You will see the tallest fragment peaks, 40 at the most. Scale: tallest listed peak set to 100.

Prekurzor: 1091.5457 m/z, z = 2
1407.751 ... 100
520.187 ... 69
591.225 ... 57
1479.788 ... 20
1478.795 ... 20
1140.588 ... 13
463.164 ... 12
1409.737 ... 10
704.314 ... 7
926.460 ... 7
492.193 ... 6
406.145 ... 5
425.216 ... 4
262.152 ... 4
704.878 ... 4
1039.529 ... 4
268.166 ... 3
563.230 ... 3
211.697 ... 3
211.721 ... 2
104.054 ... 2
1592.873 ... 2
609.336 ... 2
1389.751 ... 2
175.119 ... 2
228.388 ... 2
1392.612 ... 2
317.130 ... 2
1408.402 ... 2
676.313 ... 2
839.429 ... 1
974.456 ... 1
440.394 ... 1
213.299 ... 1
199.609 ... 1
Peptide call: (pyro)-QYMGGAIAPGITISTEALYSR
Est. probability: 99%
Calculated monoisotopic mass: 2181.0776 Da; Matched intensity: 91%; Cleavages seen: 13 of 20; Protein: Type III pantothenate kinase (coaX, P37564); Residues: 144-164; Order taken from the database: Q1-M3, P9-I11, T12-I13, T15-E16, A17-L18
Assignments:
  104.054 imm(M)
  175.119 y1
  262.152 y2
  268.166 int(PGI)
  317.130 int(MGGA)
  406.145 b3
  425.216 y3
  463.164 b4
  492.193 a5
  520.187 b5
  563.230 a6
  591.225 b6
  609.336 y5
  676.313 a7
  704.314 b7
  839.429 y7
  926.460 y8
  1140.588 y10
  1389.751 y13-H2O
  1407.751 y13
  1478.795 y14
  1479.788 y14 13C

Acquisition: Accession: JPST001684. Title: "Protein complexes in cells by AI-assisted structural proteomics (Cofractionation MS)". Taxonomy: Bacillus subtilis subsp. subtilis str. 168. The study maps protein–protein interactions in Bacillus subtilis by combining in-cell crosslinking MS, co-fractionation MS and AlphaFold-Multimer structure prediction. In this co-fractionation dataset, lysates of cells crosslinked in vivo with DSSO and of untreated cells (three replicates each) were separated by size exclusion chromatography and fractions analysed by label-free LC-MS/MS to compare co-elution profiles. Experimental condition: strain: 168. The proteins were cleaved with trypsin. Which instrument? Q Exactive.